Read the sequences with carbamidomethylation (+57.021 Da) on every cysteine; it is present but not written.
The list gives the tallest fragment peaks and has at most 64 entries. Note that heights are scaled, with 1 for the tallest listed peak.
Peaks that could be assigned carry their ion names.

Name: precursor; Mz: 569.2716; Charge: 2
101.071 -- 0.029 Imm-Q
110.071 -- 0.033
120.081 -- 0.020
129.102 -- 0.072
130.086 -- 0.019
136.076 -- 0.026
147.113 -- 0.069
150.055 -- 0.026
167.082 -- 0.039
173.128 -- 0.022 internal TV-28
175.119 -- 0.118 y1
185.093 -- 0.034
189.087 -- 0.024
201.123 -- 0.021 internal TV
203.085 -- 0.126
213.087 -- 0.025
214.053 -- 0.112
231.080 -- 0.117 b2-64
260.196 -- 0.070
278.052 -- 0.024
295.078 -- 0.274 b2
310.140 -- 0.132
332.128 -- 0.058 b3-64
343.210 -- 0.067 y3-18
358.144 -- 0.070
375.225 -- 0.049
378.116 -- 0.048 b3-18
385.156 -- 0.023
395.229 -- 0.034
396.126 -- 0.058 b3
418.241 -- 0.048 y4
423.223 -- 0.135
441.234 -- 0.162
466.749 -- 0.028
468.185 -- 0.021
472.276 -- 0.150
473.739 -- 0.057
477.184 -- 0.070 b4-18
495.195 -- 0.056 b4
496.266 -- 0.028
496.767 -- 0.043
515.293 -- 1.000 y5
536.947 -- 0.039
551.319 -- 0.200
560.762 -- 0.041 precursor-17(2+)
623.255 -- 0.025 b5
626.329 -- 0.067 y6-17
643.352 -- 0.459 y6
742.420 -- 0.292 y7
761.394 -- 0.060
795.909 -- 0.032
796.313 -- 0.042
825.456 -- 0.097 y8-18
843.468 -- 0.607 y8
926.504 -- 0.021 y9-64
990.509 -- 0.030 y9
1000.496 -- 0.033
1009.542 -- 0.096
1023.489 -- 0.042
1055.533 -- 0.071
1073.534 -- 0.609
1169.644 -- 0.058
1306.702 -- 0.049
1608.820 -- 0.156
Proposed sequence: M(+15.99)M(+15.99)TVQPGSVR (almost certain)
Mods: oxidation on M1 and oxidation on M2 | Mass error: -2.8 ppm | Explained intensity: 54% | Bonds covered: 7 of 9 | Measured neutral mass: 1136.529 Da | Residues whose order the peaks leave open: G7-V9

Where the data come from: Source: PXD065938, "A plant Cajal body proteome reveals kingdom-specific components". Sample species: Nicotiana benthamiana. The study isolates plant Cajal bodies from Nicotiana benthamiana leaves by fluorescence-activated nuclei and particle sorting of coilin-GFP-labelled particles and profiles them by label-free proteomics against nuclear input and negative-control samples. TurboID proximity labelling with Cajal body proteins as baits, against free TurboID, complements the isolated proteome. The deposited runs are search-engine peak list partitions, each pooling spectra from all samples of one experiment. Formaldehyde-fixed leaves; FANS then FAPS of CoilinA-GFP particles, ultracentrifugation; or TurboID biotin labelling with streptavidin enrichment. SDS-PAGE in-gel digestion, C18 StageTips; nanoLC-MS/MS on Exploris 480 (top20 HCD) or Q Exactive HF (top7). The protease used was trypsin. Note that fragments of known charge are reported as if singly charged.